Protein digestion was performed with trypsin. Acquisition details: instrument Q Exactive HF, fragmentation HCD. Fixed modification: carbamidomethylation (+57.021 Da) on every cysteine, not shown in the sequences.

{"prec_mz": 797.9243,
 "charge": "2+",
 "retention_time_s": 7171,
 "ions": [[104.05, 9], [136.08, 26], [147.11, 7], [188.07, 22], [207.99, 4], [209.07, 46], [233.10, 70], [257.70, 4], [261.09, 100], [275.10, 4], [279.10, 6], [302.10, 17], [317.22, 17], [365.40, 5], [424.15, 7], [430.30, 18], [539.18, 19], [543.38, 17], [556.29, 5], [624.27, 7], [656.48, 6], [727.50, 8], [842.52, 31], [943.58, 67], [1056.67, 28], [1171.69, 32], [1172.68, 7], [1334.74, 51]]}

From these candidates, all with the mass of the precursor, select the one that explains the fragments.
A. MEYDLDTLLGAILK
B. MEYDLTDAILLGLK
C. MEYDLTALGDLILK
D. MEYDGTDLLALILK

Candidate B: MEYDLTDAILLGLK. Series b and y, matched ions: 9 for A, 14 for B, 9 for C and 7 for D.

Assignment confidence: 0.99
Peak identities:
b2 261.09
a2 233.10
y9 943.58
y12 1334.74
y11 1171.69
y8 842.52
y10 1056.67
immonium Y 136.08
b4 539.18
y4 430.30
y5 543.38
y3 317.22
immonium M 104.05
y7 727.50
b3 424.15
y1 147.11
int YD 279.10
y6 656.48